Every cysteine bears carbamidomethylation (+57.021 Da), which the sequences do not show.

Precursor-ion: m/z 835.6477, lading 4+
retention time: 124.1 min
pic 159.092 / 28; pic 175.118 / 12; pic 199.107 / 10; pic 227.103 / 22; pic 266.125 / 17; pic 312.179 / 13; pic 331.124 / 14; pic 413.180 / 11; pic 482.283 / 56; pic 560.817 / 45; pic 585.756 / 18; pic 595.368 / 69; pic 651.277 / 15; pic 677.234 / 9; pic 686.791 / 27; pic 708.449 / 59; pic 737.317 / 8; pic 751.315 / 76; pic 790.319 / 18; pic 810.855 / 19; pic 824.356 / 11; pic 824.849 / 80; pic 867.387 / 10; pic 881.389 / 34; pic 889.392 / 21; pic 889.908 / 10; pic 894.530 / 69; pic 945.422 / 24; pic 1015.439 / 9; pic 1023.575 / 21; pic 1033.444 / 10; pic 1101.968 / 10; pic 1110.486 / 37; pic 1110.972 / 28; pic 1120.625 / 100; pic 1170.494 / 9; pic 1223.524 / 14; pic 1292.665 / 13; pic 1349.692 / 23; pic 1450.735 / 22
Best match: HQ(deam)CSYLVGSHMAEFLQTGGDPEWLLGLHR - possible
Precursor neutral mass: 3338.562 Da
Peak labels:
  159.092 Imm-W
  175.118 y1
  199.107 internal PE-CO
  227.103 internal PE
  312.179 y2
  331.124 internal TGGD
  413.180 internal PEW
  482.283 y4
  560.817 y9++
  585.756 b10++
  595.368 y5
  651.277 b11++
  677.234 b5
  686.791 b12++
  708.449 y6
  751.315 b13++
  790.319 b6
  824.849 b14++
  881.389 b15++
  889.392 b7
  894.530 y7
  945.422 b16++
  1015.439 b9-H2O
  1023.575 y8
  1033.444 b9
  1101.968 b20-NH3++
  1110.486 b20++
  1120.625 y9
  1170.494 b10
  1223.524 b22++
  1292.665 y11
  1349.692 y12
  1450.735 y13

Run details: The analysed material came from Homo sapiens. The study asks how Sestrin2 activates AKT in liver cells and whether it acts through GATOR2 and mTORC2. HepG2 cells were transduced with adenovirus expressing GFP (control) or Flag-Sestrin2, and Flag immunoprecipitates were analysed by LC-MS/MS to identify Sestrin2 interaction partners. Recorded for this sample: strain: HepG2; material: cell lysate; extract: anti-Flag pull-down; time: 24 h after adenovirus. Digestion: trypsin. Note that the data were acquired on Orbitrap Fusion with HCD fragmentation.